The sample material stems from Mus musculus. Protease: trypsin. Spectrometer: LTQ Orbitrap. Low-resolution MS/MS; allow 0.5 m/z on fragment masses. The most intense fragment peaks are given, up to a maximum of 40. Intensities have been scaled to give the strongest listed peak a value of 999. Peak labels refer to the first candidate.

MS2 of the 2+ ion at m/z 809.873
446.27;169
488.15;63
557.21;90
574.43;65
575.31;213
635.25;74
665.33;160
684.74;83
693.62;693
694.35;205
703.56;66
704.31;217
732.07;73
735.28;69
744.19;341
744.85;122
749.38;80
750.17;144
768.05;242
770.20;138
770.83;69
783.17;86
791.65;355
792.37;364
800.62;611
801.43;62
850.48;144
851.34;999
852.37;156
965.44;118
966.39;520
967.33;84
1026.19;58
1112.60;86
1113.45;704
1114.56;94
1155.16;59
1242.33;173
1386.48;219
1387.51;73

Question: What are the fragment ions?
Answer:
446.27: y3
575.31: y4
704.31: y5
851.34: y6
966.39: y7
1113.45: y8
1242.33: y9
665.33: y10(2+)
1386.48: y11
693.62: y11(2+)
744.19: y12(2+)
768.05: b7
684.74: y11-18(2+)
735.28: y12-18(2+)
488.15: b5-18
635.25: b6-18
750.17: b7-18
1026.19: b9-18
1155.16: b10-18
557.21: y4-18 or y8(2+)
800.62: precursor-18(2+)
852.37: y6 isotope
967.33: y7 isotope
1114.56: y8 isotope
1387.51: y11 isotope

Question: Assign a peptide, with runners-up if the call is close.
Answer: MTGSEFDFEEMK(+6.02)R(+6.02) (0.99)

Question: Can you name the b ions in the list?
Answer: b7.

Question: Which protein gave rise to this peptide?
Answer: Rab GDP dissociation inhibitor beta (Gdi2, Q61598), residues 424 to 436.

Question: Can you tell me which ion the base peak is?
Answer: The ion at m/z 851.34 is y6, corresponding to the last 6 residues (FEEMKR), charge 1+.